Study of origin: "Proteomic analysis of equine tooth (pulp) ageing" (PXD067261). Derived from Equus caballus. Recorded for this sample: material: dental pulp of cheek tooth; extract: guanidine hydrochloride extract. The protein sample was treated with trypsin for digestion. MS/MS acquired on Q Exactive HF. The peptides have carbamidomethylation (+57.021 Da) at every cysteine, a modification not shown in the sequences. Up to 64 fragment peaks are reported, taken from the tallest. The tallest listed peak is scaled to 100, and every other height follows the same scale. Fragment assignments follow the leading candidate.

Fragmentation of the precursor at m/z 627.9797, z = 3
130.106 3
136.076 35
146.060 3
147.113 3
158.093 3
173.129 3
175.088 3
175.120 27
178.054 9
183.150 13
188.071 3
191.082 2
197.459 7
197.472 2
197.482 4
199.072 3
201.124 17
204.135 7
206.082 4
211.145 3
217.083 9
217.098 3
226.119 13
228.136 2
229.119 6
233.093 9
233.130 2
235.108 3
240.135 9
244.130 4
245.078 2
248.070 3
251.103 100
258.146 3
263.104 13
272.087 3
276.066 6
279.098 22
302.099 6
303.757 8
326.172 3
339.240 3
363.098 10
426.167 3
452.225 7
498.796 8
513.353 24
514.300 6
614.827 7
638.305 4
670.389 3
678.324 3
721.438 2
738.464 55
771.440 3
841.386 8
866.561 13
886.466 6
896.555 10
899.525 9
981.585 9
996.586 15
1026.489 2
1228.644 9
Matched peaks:
y1 175.120
y4 513.353
y6 738.464
y7 866.561
y8 981.585
y10 1228.644
y10 2+ 614.827
b2 279.098
b3 426.167
y1-NH3 158.093
y6-NH3 721.438
a2 251.103
internal IS-CO 173.129
internal PI-CO 183.150
internal IS 201.124
internal PI 211.145
internal PQ 226.119
internal DI 229.119
internal FD-CO 235.108
internal DK 244.130
internal SC 248.070
internal FD 263.104
internal CD 276.066
internal PIK 339.240
internal SCD 363.098
immonium Y 136.076
Peptide call: DYFDISCDKPQPIKR
Probability correct: 99%
Not ruled out: none close
Mass error: +4.3 ppm
Intensity explained: 67%
Stretches of unproven order: D1-Y2, D4-I5, S6-C7, P10-Q11, P12-K14